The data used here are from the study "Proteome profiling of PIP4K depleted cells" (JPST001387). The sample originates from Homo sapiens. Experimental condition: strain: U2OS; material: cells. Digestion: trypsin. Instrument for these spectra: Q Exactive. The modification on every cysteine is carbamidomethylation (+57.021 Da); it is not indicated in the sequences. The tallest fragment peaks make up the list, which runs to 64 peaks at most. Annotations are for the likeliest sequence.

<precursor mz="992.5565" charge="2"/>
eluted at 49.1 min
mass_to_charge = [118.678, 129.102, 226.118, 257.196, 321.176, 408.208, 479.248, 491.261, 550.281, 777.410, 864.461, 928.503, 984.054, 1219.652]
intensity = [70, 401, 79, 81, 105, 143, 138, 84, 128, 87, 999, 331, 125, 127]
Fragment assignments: y1-H2O at 129.102, internal PAG at 226.118, b2 at 257.196, y3 at 321.176, y4 at 408.208, y5 at 479.248, y6 at 550.281, y8 at 777.410, y18^2 at 864.461, y19^2 at 928.503, prec-NH3^2 at 984.054, y12 at 1219.652
Candidate sequences:
- KKPAGPSVSELIVQAASSSK (good)
Formula: C86H150N24O29; Calculated monoisotopic mass: 1983.1001 Da; Error: -0.8 ppm; Intensity explained: 95%; Protein match: Histone H1.1 (H1-1, Q02539); Protein's organism: Homo sapiens; Residues whose order the peaks leave open: P3-V8, S9-I12, V13-Q14, S18-K20